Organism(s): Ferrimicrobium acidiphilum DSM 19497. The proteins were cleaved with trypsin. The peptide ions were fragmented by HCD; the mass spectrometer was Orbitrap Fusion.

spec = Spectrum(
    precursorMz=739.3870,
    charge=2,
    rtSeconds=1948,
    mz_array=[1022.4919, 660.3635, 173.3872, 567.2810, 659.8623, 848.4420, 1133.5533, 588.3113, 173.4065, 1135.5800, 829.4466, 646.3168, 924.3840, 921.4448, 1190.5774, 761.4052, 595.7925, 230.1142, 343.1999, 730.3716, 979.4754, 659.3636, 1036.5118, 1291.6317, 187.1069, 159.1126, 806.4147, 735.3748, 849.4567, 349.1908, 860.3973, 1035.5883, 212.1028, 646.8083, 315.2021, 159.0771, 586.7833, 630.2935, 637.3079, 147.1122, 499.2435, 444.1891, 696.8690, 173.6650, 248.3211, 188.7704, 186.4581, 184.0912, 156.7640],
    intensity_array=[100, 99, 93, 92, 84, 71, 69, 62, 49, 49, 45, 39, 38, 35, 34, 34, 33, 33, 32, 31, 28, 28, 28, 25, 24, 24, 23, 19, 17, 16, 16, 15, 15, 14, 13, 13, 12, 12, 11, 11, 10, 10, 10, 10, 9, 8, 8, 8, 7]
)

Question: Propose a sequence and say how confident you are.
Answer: SAALLTDAFPSTQR
Conf.: 99%

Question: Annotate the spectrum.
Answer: y9 (1022.4919), y5 (588.3113), y10 (1135.5800), y8 (921.4448), b3 (230.1142), b4 (343.1999), y7 (806.4147), y6 (735.3748), b3-H2O (212.1028), a4 (315.2021), b2 (159.0771)

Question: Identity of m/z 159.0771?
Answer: Assignment for m/z 159.0771: b2, i.e. the first 2 residues (SA), charge 1+.

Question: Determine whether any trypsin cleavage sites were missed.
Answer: Count: 0.